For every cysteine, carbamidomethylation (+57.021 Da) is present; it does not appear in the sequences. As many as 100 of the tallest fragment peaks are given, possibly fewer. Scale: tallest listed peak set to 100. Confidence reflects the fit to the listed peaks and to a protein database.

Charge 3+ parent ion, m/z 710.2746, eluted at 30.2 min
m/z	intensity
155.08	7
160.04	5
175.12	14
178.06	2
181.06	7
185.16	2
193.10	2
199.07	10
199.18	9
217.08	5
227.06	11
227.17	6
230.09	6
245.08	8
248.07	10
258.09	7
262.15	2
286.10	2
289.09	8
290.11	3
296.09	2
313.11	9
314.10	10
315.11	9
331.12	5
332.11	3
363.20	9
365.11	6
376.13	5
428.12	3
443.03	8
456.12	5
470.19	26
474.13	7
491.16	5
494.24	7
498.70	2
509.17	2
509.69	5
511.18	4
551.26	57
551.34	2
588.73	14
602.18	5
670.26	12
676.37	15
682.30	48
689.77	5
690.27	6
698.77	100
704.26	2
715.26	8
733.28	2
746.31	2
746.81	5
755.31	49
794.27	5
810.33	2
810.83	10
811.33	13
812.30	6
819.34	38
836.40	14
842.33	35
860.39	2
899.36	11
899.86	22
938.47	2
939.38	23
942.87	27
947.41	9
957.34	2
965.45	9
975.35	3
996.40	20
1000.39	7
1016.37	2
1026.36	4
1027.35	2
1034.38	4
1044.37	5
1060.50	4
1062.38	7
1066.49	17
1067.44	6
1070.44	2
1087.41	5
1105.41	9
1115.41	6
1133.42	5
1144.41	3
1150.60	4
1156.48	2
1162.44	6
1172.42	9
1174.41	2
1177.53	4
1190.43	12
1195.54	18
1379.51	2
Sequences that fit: unidentified
Neutral mass: 2127.802 Da

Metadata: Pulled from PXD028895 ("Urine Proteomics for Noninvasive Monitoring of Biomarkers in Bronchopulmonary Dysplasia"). Taxon: Homo sapiens. Recorded for this sample: material: urine; time: within 72 hours of birth; extract: MStern Blotting tryptic digest. The peptides come from proteins digested with trypsin. Acquisition details: instrument Q Exactive, fragmentation HCD.